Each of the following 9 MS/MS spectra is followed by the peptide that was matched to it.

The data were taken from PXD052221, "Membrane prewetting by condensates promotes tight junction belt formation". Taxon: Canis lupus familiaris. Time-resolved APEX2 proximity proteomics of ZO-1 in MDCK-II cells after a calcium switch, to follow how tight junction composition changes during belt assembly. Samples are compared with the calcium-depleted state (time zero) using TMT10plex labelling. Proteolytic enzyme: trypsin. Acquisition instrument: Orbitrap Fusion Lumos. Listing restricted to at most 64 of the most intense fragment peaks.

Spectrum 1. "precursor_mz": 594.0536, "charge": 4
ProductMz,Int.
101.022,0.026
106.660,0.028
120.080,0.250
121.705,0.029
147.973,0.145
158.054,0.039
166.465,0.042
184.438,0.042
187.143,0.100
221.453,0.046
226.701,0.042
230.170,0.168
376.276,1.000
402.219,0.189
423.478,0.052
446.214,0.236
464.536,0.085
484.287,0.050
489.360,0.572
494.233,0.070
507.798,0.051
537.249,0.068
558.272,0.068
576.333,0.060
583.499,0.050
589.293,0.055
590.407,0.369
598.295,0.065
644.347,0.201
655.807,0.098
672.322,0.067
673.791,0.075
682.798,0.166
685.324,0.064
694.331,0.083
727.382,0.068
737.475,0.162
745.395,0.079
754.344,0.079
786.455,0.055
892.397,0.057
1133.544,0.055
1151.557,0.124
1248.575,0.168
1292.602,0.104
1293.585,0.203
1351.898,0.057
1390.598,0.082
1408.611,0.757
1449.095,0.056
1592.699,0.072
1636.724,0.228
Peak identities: 376.28 -> y1 +K[+229.1629]; 489.36 -> y2 +I; 590.41 -> y3 +T; 737.48 -> y4 +F; 694.33 -> y10++; 402.22 -> b2 +[+229.1629]-GD; 644.35 -> b4 +LE; 745.40 -> b5 +T; 1293.59 -> b10; 1408.61 -> b11 +D; 1636.72 -> b13 +VE; 685.32 -> y10-H2O++; 727.38 -> b5-H2O; 1390.60 -> b11-H2O; 120.08 -> F immonium; 230.17 -> tag ion
Assignment: [+229.1629]-GDLETLQPGDDVEFTIK[+229.1629], carrying a calcium ion in place of two protons (+37.947 Da) at an undetermined site (90%)
Organism: Canis lupus

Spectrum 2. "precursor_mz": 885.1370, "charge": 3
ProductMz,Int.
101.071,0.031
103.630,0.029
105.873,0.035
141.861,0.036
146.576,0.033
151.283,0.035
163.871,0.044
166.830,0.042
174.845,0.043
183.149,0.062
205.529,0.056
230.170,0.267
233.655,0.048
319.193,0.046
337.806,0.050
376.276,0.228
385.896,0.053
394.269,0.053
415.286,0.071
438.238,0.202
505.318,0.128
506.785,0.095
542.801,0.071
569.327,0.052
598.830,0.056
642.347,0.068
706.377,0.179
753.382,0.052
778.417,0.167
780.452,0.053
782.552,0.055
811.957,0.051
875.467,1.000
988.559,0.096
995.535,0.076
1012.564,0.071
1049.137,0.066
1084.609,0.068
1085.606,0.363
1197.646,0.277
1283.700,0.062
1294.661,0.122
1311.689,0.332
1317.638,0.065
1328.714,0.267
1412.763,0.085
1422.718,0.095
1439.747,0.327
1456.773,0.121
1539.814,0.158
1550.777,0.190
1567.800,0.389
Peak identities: 376.28 -> y1 +K[+229.1629]; 505.32 -> y2 +E; 778.42 -> y5 +GSE; 875.47 -> y6 +P; 438.24 -> y6++; 988.56 -> y7 +L; 1085.61 -> y8 +P; 1012.56 -> b7; 506.79 -> b7++; 1197.65 -> b9 +AN; 1311.69 -> b10 +N; 1439.75 -> b11 +Q; 1567.80 -> b12 +Q; 569.33 -> b3-NH3; 995.54 -> b7-NH3; 1294.66 -> b10-NH3; 1422.72 -> b11-NH3; 1550.78 -> b12-NH3; 1283.70 -> a10; 1539.81 -> a12; 101.07 -> Q immonium; 230.17 -> tag ion
Assignment: [+229.1629]-AREPLSEANNQQPLPGSEEK[+229.1629] selected as M+1 (99%)
Calculated mass: 2651.3921 Da
Backbone bonds with an ion: 10 of 19
Residues the ladder does not order: A1-E7, A8-N9, G16-E18

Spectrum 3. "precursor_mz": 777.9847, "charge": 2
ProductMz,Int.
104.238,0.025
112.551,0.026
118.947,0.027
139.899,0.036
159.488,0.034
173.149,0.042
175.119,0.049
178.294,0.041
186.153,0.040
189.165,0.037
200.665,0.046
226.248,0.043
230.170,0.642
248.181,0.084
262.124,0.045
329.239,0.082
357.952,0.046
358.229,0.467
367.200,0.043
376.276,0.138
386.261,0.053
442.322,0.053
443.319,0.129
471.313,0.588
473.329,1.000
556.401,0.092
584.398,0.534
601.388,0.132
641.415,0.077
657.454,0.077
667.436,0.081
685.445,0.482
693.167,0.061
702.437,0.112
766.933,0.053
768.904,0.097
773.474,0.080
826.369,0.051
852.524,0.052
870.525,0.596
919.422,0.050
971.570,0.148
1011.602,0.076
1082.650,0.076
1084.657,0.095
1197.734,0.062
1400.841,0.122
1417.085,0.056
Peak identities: 376.28 -> y1 +K[+229.1629]; 473.33 -> y2 +P; 601.39 -> y4 +GA; 702.44 -> y5 +T; 773.47 -> y6 +A; 870.53 -> y7 +P; 971.57 -> y8 +T; 1084.66 -> y9 +L; 1197.73 -> y10 +L; 358.23 -> b1 +[+229.1629]-Q; 471.31 -> b2 +L; 584.40 -> b3 +L; 685.45 -> b4 +T; 1011.60 -> b8; 1082.65 -> b9 +A; 667.44 -> b4-H2O; 443.32 -> a2; 556.40 -> a3; 657.45 -> a4; 230.17 -> tag ion
Assignment: [+229.1629]-QLLTPATGAPK[+229.1629] (99%)
Calculated mass: 1553.9547 Da
Backbone bonds with an ion: 10 of 10
Organism: Canis lupus
Residues the ladder does not order: none

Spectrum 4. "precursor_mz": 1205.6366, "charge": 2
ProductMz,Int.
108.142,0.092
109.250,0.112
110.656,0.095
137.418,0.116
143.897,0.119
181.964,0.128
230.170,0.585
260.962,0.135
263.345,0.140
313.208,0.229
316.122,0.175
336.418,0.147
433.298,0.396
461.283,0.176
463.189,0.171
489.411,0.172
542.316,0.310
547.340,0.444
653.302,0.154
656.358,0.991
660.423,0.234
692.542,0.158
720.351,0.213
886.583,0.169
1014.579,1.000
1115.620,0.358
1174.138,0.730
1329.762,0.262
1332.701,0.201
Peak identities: 433.30 -> y2 +GK[+229.1629]; 547.34 -> y3 +N; 660.42 -> y4 +I; 1014.58 -> y7 +PQE; 1115.62 -> y8 +T; 1329.76 -> y10 +TI; 720.35 -> b5; 542.32 -> b4-CH4SO; 656.36 -> b5-CH4SO; 1332.70 -> b11-CH4SO; 230.17 -> tag ion
Assignment: [+229.1629]-M[+15.9949]AGTNPYTTITPQEINGK[+229.1629] (90%)
Calculated mass: 2409.2616 Da
Backbone bonds with an ion: 7 of 17
Organism: Canis lupus
Residues the ladder does not order: M1-N5, P6-T8, T9-I10, P12-E14, G17-K18

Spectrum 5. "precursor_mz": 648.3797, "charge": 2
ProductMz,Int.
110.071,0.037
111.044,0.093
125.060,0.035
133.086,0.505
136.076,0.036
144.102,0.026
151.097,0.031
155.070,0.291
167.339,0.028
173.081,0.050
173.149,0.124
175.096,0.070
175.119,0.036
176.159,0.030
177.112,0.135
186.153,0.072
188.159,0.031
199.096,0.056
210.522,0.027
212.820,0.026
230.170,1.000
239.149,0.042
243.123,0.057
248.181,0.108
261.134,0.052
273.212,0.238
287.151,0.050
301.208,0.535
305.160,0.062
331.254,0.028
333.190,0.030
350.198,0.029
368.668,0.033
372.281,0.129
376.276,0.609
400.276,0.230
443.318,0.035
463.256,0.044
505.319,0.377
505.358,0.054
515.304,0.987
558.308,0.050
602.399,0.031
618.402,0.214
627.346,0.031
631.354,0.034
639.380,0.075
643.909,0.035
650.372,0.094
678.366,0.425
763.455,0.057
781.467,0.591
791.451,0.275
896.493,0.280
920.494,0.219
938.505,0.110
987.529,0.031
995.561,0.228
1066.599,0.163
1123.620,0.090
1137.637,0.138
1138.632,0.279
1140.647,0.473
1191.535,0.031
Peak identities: 376.28 -> y1 +K[+229.1629]; 505.32 -> y2 +E; 618.40 -> y3 +I; 781.47 -> y4 +Y; 896.49 -> y5 +D; 995.56 -> y6 +V; 301.21 -> b1 +[+229.1629]-A; 400.28 -> b2 +V; 515.30 -> b3 +D; 678.37 -> b4 +Y; 791.45 -> b5 +I; 920.49 -> b6 +E; 763.46 -> y4-H2O; 273.21 -> a1; 372.28 -> a2; 650.37 -> a4; 639.38 -> prec-H2O++; 136.08 -> Y immonium; 230.17 -> tag ion
Assignment: [+229.1629]-AVDYIEK[+229.1629] (90%)
Calculated mass: 1294.7538 Da
Backbone bonds with an ion: 6 of 6
Residues the ladder does not order: none

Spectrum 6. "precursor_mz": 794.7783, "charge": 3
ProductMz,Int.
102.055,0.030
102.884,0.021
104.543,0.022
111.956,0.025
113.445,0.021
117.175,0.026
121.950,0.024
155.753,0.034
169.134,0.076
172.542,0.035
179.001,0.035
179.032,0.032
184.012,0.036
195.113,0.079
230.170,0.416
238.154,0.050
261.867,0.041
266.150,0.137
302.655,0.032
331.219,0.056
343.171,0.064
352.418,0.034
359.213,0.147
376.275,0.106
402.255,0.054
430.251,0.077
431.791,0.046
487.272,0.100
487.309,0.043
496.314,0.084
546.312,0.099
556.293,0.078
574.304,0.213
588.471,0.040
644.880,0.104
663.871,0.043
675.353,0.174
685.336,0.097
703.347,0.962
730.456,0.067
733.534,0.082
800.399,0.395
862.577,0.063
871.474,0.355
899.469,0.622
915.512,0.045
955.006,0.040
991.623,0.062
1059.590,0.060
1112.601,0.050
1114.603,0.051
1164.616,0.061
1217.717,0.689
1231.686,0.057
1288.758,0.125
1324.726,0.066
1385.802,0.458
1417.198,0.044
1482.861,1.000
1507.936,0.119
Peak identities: 376.28 -> y1 +K[+229.1629]; 733.53 -> y2 +K[+229.1629]; 862.58 -> y3 +E; 431.79 -> y3++; 991.62 -> y4 +E; 496.31 -> y4++; 1217.72 -> y6 +PE; 1288.76 -> y7 +A; 644.88 -> y7++; 1385.80 -> y8 +P; 1482.86 -> y9 +P; 359.21 -> b1 +[+229.1629]-E; 430.25 -> b2 +A; 487.27 -> b3 +G; 574.30 -> b4 +S; 703.35 -> b5 +E; 800.40 -> b6 +P; 899.47 -> b7 +V; 1164.62 -> b10 +PPA; 487.31 -> y4-H2O++; 556.29 -> b4-H2O; 685.34 -> b5-H2O; 331.22 -> a1; 402.26 -> a2; 546.31 -> a4; 675.35 -> a5; 871.47 -> a7; 195.11 -> int PP; 266.15 -> int PPA; 102.06 -> E immonium; 230.17 -> tag ion
Assignment: [+229.1629]-EAGSEPVPPAPEEEK[+229.1629]K[+229.1629] selected as M+1 (99%)
Calculated mass: 2380.3094 Da
Backbone bonds with an ion: 14 of 15
Residues the ladder does not order: P11-E12

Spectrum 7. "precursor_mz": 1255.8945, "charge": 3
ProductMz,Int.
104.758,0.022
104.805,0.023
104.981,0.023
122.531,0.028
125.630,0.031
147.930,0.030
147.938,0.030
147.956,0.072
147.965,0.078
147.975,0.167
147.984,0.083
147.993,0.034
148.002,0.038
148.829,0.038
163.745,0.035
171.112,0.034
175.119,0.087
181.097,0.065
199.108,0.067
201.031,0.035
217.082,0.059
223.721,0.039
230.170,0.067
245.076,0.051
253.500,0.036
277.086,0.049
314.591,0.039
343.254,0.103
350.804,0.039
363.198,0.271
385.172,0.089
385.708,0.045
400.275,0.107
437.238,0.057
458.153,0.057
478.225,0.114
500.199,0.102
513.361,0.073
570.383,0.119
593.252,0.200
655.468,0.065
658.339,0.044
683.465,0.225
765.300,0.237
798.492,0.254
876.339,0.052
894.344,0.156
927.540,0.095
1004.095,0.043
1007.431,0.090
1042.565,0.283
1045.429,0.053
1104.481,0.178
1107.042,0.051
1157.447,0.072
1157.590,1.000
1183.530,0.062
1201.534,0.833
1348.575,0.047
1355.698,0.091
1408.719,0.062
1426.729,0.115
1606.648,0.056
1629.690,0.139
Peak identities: 175.12 -> y1 +R; 363.20 -> y3 +TS; 478.23 -> y4 +D; 593.25 -> y5 +D; 765.30 -> y7 +GD; 894.34 -> y8 +E; 1007.43 -> y9 +L; 1104.48 -> y10 +P; 1201.53 -> y11 +P; 1348.58 -> y12 +M[+15.9949]; 1606.65 -> y14 +EE; 343.25 -> b1 +[+229.1629]-L; 400.28 -> b2 +G; 513.36 -> b3 +L; 570.38 -> b4 +G; 683.47 -> b5 +I; 798.49 -> b6 +D; 927.54 -> b7 +E; 1042.57 -> b8 +D; 1157.59 -> b9 +D; 1355.70 -> b11 +PT; 1426.73 -> b12 +A; 876.34 -> y8-H2O; 1183.53 -> y11-H2O; 1629.69 -> y15-CH4SO; 1408.72 -> b12-H2O; 655.47 -> a5; 171.11 -> int GL; 181.10 -> int PT-H2O; 199.11 -> int PT; 217.08 -> int SE; 245.08 -> int DE; 277.09 -> int EM[+15.9949]; 385.17 -> int DPTA; 437.24 -> int PPLE; 500.20 -> int PTADD; 230.17 -> tag ion
Assignment: [+229.1629]-LGLGIDEDDPTADDSSAAVSEEM[+15.9949]PPLEGDDDTSR selected as M+1 (99%)
Calculated mass: 3763.6581 Da
Backbone bonds with an ion: 22 of 33
Residues the ladder does not order: P10-T11, D13-S20, G28-D29, T32-S33

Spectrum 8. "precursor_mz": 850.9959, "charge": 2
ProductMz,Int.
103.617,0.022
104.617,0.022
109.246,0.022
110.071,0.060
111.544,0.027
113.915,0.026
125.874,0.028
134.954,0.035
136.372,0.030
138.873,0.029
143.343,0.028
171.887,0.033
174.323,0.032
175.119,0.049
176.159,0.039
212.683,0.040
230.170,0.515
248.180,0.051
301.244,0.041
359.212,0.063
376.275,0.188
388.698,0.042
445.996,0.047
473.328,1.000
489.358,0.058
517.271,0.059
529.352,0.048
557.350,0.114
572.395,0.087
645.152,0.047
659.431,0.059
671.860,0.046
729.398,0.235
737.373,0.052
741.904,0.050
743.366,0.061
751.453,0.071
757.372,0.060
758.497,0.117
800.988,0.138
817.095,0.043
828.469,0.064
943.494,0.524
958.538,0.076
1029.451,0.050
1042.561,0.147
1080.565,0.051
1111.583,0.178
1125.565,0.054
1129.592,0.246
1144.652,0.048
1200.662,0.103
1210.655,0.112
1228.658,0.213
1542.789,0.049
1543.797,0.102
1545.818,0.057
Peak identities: 376.28 -> y1 +K[+229.1629]; 473.33 -> y2 +P; 572.40 -> y3 +V; 659.43 -> y4 +S; 758.50 -> y5 +V; 557.35 -> b2 +[+229.1629]-VK[+100.0160]; 729.40 -> b4 +GD; 828.47 -> b5 +V; 943.49 -> b6 +D; 1042.56 -> b7 +V; 1129.59 -> b8 +S; 1228.66 -> b9 +V; 1111.58 -> b8-H2O; 1210.66 -> b9-H2O; 301.24 -> a1; 529.35 -> a2; 1200.66 -> a9; 230.17 -> tag ion
Assignment: [+229.1629]-VK[+100.0160]GDVDVSVPK[+229.1629] (90%)
Calculated mass: 1699.9762 Da
Backbone bonds with an ion: 8 of 10
Residues the ladder does not order: V1-K2, G3-D4

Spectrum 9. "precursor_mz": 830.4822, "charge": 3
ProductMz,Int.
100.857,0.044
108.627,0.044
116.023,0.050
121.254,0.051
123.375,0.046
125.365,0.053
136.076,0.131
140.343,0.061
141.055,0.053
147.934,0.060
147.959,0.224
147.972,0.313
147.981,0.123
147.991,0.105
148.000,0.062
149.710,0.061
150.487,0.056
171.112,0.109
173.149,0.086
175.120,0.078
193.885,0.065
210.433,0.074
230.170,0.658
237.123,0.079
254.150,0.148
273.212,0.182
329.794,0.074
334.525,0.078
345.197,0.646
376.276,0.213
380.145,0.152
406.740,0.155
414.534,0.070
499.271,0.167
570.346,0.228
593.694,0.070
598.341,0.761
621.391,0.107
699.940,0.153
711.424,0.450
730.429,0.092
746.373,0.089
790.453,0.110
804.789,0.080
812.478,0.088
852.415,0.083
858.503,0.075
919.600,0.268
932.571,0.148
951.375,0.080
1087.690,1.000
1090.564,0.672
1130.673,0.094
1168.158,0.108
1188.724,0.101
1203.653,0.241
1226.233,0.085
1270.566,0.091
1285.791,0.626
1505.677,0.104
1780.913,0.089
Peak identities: 376.28 -> y1 +K[+229.1629]; 919.60 -> y4 +GEK[+229.1629]; 1087.69 -> y6 +PA; 1285.79 -> y8 +PT; 699.94 -> y9++ +L; 345.20 -> b1 +[+229.1629]-D; 499.27 -> b3 +PG; 598.34 -> b4 +V; 711.42 -> b5 +I; 812.48 -> b6 +T; 1090.56 -> b8 +YD; 1203.65 -> b9 +L; 570.35 -> a4; 254.15 -> int PGV; 380.15 -> int TYD; 136.08 -> Y immonium; 230.17 -> tag ion
Assignment: [+229.1629]-DPGVITYDLPTPAGEK[+229.1629]K[+229.1629] selected as M+1 (99%)
Calculated mass: 2487.4193 Da
Backbone bonds with an ion: 10 of 16
Residues the ladder does not order: P2-G3, Y7-D8, P10-T11, P12-A13, G14-K16